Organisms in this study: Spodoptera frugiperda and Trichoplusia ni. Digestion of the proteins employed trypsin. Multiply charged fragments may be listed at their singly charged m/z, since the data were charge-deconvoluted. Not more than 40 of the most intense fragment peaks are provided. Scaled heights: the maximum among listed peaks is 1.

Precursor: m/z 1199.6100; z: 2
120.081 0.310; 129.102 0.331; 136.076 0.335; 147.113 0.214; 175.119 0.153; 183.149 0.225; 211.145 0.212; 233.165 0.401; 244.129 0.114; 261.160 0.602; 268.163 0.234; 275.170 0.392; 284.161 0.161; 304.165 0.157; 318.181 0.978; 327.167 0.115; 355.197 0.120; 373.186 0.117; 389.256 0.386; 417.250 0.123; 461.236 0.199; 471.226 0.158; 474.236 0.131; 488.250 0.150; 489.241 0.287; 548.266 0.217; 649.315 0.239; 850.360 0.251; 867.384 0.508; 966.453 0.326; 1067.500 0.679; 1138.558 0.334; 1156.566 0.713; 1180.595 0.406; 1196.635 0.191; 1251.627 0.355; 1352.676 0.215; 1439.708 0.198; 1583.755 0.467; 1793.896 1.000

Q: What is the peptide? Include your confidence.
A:
  IFGVSTPLGSSTALTVW[Dioxidation]TSGEGAK [90%]

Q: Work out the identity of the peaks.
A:
imm(F)	120.081
y1-H2O	129.102
y1	147.113
internal PL-CO	183.149
internal PL	211.145
a2	233.165
internal GVS	244.129
b2	261.160
y3	275.170
internal FGV	304.165
b3	318.181
internal PLGS	355.197
a4	389.256
b4	417.250
y5	461.236
y6	548.266
y7	649.315
y8-NH3	850.360
y8	867.384
y9	966.453
y10	1067.500
y11	1180.595
y12	1251.627
y13	1352.676
y14	1439.708
y16	1583.755
y18	1793.896